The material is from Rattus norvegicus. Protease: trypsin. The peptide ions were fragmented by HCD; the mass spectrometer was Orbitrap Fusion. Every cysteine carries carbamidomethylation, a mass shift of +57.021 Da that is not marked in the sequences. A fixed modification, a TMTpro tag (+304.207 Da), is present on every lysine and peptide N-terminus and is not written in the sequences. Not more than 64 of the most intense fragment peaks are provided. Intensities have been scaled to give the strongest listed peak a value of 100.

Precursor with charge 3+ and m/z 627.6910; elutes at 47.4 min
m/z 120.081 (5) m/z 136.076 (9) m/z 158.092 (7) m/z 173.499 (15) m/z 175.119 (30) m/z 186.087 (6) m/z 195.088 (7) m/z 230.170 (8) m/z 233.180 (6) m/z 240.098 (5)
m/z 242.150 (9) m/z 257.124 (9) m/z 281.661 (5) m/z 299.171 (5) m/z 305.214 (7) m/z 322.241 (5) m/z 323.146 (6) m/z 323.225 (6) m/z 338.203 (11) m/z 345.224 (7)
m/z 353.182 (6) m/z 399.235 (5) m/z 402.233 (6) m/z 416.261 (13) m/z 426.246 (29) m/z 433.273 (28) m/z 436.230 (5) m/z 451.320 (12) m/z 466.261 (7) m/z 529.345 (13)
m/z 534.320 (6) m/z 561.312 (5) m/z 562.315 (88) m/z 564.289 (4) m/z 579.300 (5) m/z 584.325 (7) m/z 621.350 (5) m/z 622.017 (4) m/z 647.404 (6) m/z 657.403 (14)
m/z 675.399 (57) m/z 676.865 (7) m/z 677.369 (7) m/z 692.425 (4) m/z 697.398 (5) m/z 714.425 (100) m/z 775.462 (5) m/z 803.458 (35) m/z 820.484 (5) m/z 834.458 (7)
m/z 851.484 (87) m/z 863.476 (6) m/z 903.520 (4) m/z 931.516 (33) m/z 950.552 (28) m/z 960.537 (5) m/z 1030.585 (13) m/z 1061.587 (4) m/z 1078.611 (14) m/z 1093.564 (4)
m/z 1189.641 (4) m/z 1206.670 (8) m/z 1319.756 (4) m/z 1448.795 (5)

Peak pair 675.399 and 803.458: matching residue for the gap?
For a gap of 128.059, the match is glutamine (Q), with residue mass 128.059.

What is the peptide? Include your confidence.
QELQQVHGQLAGLR
Confidence in the match: near certain, 99%
Other contenders: none found

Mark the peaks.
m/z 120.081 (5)[unassigned] m/z 136.076 (9)[unassigned] m/z 158.092 (7)[y(1)-17] m/z 173.499 (15)[unassigned] m/z 175.119 (30)[y(1)] m/z 186.087 (6)[int GQ] m/z 195.088 (7)[int HG] m/z 230.170 (8)[unassigned] m/z 233.180 (6)[unassigned] m/z 240.098 (5)[unassigned]
m/z 242.150 (9)[int LQ] m/z 257.124 (9)[int QQ] m/z 281.661 (5)[unassigned] m/z 299.171 (5)[int GQL] m/z 305.214 (7)[tag ion] m/z 322.241 (5)[unassigned] m/z 323.146 (6)[int HGQ] m/z 323.225 (6)[unassigned] m/z 338.203 (11)[unassigned] m/z 345.224 (7)[y(3)]
m/z 353.182 (6)[unassigned] m/z 399.235 (5)[y(4)-17] m/z 402.233 (6)[unassigned] m/z 416.261 (13)[y(4)] m/z 426.246 (29)[y(8)(2+)] m/z 433.273 (28)[b(1)] m/z 436.230 (5)[int HGQL] m/z 451.320 (12)[unassigned] m/z 466.261 (7)[unassigned] m/z 529.345 (13)[y(5)]
m/z 534.320 (6)[a(2)] m/z 561.312 (5)[unassigned] m/z 562.315 (88)[b(2)] m/z 564.289 (4)[unassigned] m/z 579.300 (5)[unassigned] m/z 584.325 (7)[b(7)(2+)] m/z 621.350 (5)[unassigned] m/z 622.017 (4)[p-17(3+)] m/z 647.404 (6)[a(3)] m/z 657.403 (14)[y(6)]
m/z 675.399 (57)[b(3)] m/z 676.865 (7)[b(9)(2+)] m/z 677.369 (7)[b(9)(2+) M+1] m/z 692.425 (4)[unassigned] m/z 697.398 (5)[y(7)-17] m/z 714.425 (100)[y(7)] m/z 775.462 (5)[a(4)] m/z 803.458 (35)[b(4)] m/z 820.484 (5)[unassigned] m/z 834.458 (7)[y(8)-17]
m/z 851.484 (87)[y(8)] m/z 863.476 (6)[unassigned] m/z 903.520 (4)[a(5)] m/z 931.516 (33)[b(5)] m/z 950.552 (28)[y(9)] m/z 960.537 (5)[unassigned] m/z 1030.585 (13)[b(6)] m/z 1061.587 (4)[y(10)-17] m/z 1078.611 (14)[y(10)] m/z 1093.564 (4)[unassigned]
m/z 1189.641 (4)[y(11)-17] m/z 1206.670 (8)[y(11)] m/z 1319.756 (4)[y(12)] m/z 1448.795 (5)[y(13)]